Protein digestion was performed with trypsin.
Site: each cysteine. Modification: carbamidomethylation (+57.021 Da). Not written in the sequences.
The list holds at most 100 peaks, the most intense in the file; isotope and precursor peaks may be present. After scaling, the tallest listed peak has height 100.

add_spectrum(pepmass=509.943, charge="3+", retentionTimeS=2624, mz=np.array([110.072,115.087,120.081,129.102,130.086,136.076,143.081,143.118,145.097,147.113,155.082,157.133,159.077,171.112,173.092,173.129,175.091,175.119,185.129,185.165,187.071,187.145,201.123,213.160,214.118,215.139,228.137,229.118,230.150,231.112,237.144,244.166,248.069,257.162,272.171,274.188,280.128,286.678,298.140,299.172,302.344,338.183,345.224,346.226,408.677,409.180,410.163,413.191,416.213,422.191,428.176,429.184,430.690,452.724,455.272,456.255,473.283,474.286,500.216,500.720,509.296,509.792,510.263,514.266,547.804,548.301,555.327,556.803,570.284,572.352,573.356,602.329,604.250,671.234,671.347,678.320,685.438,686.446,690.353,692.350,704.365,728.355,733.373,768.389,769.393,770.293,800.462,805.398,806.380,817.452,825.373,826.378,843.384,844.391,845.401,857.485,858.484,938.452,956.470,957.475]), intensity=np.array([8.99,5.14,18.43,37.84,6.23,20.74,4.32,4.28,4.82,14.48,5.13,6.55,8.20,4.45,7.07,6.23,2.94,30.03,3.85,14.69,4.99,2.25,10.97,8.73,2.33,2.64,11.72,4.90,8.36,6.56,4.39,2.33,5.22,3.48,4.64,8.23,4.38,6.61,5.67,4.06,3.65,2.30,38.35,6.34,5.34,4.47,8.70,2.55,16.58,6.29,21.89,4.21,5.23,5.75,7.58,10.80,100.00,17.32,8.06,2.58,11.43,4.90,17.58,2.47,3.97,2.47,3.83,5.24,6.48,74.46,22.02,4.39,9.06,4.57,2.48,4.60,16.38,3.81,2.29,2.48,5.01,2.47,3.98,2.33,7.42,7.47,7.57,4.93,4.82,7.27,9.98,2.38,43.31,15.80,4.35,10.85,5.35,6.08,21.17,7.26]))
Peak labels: 143.118 int. AV-CO | 155.082 int. PG | 159.077 int. GT | 171.112 int. AV | 175.119 y1 | 185.165 int. IV-CO | 187.071 int. GE | 201.123 int. DI-CO | 213.160 int. IV | 229.118 int. DI | 230.150 b2 | 237.144 y4^2 | 257.162 y2-NH3 | 274.188 y2 | 286.678 y5^2 | 299.172 int. VQA | 345.224 y3 | 346.226 y3+i | 413.191 b9-H2O^2 | 416.213 b4 | 422.191 b9^2 | 428.176 int. PGTGD | 455.272 y4-H2O | 456.255 y4-NH3 | 473.283 y4 | 474.286 y4+i | 547.804 y11-H2O^2 | 548.301 y11-H2O^2+i | 555.327 y5-NH3 | 556.803 y11^2 | 570.284 b6 | 572.352 y5 | 573.356 y5+i | 685.438 y6 | 686.446 y6+i | 728.355 b8 | 800.462 y7 | 825.373 b9-H2O | 826.378 b9-H2O+i | 843.384 b9 | 844.391 b9+i | 845.401 b9+2i | 857.485 y8 | 858.484 y8+i | 938.452 b10-H2O | 956.470 b10 | 957.475 b10+i
Ranked matches:
#1 TKGEPGTGDIVQAVR	98%
Modifications: none | Cleavages seen: 11 of 14 | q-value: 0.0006 | Residues whose order the peaks leave open: T1-K2, G3-E4, P5-G6